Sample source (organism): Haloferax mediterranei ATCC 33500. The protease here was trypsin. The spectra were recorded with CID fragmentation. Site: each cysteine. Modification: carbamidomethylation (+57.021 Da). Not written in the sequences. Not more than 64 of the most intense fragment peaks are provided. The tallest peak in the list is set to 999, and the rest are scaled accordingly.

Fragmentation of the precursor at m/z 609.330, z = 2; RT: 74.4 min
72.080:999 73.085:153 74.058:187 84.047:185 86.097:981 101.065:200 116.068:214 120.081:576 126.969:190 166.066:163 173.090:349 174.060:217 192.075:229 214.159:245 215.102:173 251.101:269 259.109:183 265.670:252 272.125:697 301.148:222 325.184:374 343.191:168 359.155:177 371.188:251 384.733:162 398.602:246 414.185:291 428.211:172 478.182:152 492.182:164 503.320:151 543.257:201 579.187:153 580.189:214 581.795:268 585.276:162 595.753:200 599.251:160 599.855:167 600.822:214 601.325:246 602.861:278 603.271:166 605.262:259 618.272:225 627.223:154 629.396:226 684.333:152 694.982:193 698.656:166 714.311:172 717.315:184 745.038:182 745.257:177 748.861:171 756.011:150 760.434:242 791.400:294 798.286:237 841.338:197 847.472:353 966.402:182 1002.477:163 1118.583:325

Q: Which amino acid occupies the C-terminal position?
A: Arginine [R].

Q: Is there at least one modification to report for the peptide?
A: Yes; deamidation on N2.

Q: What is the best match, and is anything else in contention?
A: VN[+0.9840]GVSMIELVR - almost certain

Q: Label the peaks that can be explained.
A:
72.080,imm V
73.085,imm V 13C
86.097,imm L/I
215.102,b2
272.125,b3
359.155,internal N[+0.9840]GVS
371.188,b4
600.822,precursor-NH3²⁺
601.325,precursor-NH3²⁺ 13C
629.396,y5
684.333,b7-H2O
760.434,y6
847.472,y7
1118.583,y10

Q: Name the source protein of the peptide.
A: Small ribosomal subunit protein uS12 (rps12, I3R1G7), residues 124 to 134.

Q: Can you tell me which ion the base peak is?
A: m/z 72.080 is imm V: the immonium ion of valine.

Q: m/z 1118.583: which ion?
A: The peak at m/z 1118.583 is the ion y10, which here means the last 10 residues (NGVSMIELVR), charge 1+.

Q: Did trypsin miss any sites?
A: Missed sites: 0.